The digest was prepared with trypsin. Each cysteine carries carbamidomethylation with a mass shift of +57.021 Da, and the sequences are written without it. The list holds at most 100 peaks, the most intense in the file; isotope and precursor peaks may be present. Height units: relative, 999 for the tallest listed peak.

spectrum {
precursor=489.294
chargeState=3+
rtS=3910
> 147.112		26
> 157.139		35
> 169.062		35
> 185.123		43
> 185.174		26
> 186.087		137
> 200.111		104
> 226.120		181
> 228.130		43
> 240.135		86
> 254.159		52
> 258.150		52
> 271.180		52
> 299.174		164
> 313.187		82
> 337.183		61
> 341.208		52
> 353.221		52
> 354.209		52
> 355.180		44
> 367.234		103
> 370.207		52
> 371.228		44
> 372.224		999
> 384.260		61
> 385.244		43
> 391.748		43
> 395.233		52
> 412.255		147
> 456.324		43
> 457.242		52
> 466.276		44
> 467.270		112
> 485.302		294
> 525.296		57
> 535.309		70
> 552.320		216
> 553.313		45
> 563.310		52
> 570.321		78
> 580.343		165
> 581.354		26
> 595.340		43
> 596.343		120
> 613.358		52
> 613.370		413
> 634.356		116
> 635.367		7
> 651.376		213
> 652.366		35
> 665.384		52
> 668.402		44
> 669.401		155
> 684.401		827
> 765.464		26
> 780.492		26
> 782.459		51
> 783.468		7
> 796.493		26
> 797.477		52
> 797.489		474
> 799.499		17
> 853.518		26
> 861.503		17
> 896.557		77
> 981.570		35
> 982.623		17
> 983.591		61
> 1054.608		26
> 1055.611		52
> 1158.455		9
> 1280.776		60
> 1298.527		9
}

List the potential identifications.
ANLIASVLAQIPQK
Probability correct: 0.99
Competing matches: none

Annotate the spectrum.
147.11 = y1 | 372.22 = y3 | 485.30 = y4 | 613.37 = y5 | 684.40 = y6 | 797.49 = y7 | 896.56 = y8 | 983.59 = y9 | 1054.61 = y10 | 1280.78 = y12 | 186.09 = b2 | 299.17 = b3 | 412.26 = b4 | 570.32 = b6 | 669.40 = b7 | 853.52 = b9 | 981.57 = b10 | 258.15 = y2-NH3 | 596.34 = y5-NH3 | 169.06 = b2-NH3 | 395.23 = b4-NH3 | 552.32 = b6-H2O | 651.38 = b7-H2O | 652.37 = b7-NH3 | 765.46 = b8-NH3 | 271.18 = a3 | 384.26 = a4 | 226.12 = internal-PQ | 313.19 = internal-LAQ | 371.23 = internal-IASV | 385.24 = internal-LIAS

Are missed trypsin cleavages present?
No missed sites.